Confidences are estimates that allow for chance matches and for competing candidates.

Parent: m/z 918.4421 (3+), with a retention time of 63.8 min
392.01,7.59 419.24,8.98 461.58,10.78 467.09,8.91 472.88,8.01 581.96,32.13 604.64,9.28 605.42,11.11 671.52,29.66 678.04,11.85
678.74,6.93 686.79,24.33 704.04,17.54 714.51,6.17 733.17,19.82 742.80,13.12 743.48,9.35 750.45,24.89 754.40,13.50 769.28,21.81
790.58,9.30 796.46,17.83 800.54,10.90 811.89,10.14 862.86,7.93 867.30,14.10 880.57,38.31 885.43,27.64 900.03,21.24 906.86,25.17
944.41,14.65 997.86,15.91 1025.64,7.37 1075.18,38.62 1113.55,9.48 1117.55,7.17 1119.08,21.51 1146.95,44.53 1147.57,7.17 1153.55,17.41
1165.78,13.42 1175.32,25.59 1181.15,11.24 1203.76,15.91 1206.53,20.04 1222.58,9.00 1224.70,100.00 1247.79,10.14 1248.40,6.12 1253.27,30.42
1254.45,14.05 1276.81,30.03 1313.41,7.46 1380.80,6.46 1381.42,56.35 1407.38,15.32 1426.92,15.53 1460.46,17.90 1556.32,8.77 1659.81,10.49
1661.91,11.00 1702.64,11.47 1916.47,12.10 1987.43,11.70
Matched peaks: 1075.18 [y9] | 581.96 [y10(2+)] | 686.79 [y12(2+)] | 750.45 [y13(2+)] | 1025.64 [y17(2+)] | 1224.70 [y20(2+)] | 704.04 [b5] | 867.30 [b6] | 1253.27 [b9] | 1381.42 [b10] | 796.46 [b12(2+)] | 1146.95 [b18(2+)] | 1203.76 [b19(2+)] | 1460.46 [b11-H2O] | 1254.45 [b9+i]
Interpretation: [+43.0058]-YVWLVYEQEQPLSC[+57.0215]DEPILSNK
Probability correct: 85%
Lower-ranked matches: n/a
Modified residues: carbamylation on the N-terminus and carbamidomethylation on C14 | Formula: C124H185N29O40S | Precursor mass error: -0.3 ppm | Cleavages seen: 9 of 21 | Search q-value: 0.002 | Protein: Phosphatidylethanolamine-binding protein 1 (Pebp1, P70296) | Position in protein: 120-141 | Organism: Mus musculus | Residues the ladder does not order: Y1-V2, W3-V5, E7-E9, P11-L12, C14-I18, S20-K22

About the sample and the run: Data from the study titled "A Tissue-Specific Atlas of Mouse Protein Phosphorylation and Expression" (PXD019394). The sample was taken from Mus musculus. Recorded for this sample: run type: fraction series; material: testis; extract: phosphopeptides, SCX-IMAC enrichment; fraction: 2. The digest was prepared with trypsin. Instrument: LTQ Orbitrap (fragmentation by CID). Fragment m/z values are accurate only to about 0.5.